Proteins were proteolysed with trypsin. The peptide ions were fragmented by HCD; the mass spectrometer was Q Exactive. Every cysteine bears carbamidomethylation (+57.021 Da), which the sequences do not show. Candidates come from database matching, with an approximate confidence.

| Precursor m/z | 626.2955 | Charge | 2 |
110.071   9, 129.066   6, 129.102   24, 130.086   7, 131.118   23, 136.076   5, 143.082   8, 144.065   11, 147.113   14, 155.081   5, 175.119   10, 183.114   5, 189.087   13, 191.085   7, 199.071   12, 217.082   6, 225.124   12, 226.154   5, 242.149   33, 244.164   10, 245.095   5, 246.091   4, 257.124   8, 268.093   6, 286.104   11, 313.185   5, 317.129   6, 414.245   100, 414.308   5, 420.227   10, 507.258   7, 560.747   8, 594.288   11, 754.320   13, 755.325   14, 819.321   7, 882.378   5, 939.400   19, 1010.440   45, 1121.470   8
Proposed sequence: IQAGQCSSCLK
Chance of being right: 0.99
Close rivals: nothing close
Calculated mass: 1250.5747 Da; Error: +1.4 ppm; Matched intensity: 44%
Fragment annotation: y1 +K 147.113 | y3 +CL 420.227 | y4 +S 507.258 | y5 +S 594.288 | y6 +C 754.320 | y7 +Q 882.378 | y8 +G 939.400 | y9 +A 1010.440 | b2 +IQ 242.149 | b3 +A 313.185 | y1-H2O 129.102 | y1-NH3 130.086 | y10-NH3 1121.470 | y10-H2O 2+ 560.747 | b2-NH3 225.124 | internal QAG 257.124